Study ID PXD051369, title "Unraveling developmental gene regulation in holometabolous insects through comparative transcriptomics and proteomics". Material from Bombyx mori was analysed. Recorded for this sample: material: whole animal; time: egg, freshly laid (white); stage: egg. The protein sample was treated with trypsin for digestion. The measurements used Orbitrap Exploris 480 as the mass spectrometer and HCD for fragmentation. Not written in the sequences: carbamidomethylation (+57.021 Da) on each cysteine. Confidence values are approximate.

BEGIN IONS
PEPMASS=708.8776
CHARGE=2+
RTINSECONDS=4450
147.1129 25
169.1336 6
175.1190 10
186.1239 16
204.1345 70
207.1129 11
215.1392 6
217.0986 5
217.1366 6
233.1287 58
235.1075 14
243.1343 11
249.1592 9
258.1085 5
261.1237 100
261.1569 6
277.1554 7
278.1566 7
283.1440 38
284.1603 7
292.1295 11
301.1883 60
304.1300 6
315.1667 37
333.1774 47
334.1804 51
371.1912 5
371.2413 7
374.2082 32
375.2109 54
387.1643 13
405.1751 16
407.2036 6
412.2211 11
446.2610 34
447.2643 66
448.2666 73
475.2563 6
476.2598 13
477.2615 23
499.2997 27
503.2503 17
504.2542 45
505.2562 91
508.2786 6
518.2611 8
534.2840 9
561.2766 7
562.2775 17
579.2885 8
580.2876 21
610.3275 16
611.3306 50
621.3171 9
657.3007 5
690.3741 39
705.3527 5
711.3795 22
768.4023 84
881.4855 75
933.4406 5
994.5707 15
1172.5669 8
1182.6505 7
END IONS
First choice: FSSTIIGPDQPVR, probability 99%
PTMs: none
Matched intensity: 19%
Cleavages seen: 8 of 12
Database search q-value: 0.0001
Neutral mass: 1415.741 Da
Peak assignments:
175.1190: y1
371.2413: y3
499.2997: y4
711.3795: y6
768.4023: y7
881.4855: y8
994.5707: y9
1182.6505: y11
235.1075: b2
217.0986: b2-H2O
304.1300: b3-H2O
405.1751: b4-H2O
518.2611: b5-H2O
207.1129: a2